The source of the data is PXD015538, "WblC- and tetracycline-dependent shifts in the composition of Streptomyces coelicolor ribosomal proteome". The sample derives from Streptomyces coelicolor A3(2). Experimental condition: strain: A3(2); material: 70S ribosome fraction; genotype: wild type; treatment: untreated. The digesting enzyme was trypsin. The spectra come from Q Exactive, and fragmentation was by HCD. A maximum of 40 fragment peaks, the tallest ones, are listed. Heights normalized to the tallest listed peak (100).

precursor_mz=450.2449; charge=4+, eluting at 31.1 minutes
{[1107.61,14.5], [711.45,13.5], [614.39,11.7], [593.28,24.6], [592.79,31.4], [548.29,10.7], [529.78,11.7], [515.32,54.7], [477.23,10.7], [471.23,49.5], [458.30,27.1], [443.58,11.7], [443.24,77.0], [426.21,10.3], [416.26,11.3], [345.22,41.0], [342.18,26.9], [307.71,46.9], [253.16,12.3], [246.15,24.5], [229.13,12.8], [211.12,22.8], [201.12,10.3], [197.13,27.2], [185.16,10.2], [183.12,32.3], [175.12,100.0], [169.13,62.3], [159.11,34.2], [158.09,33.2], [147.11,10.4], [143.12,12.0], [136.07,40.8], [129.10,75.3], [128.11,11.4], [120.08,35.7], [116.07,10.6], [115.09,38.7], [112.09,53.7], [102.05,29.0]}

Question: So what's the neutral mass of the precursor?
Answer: Take the m/z, subtract 1.00728, multiply what remains by 4, and you get 1796.950 Da.

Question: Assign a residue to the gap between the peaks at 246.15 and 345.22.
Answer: The difference is 99.07, which corresponds to valine (V), residue mass 99.07.

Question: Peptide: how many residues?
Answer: Residues: 15.

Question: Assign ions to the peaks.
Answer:
mz,ion
175.12,y1 +R
246.15,y2 +A
345.22,y3 +V
458.30,y4 +L
307.71,y5++ +R
529.78,y9++
342.18,b3 +RAN
471.23,b4 +E
592.79,b10++
158.09,y1-NH3
229.13,y2-NH3
211.12,b2-NH3
102.05,immonium E
112.09,immonium R-NH3

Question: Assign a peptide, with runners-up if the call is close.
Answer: RANELREEADRLVAR [firm, 99%]

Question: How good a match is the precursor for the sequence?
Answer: Compared with the calculated m/z (450.2474), the error amounts to -5.6 ppm.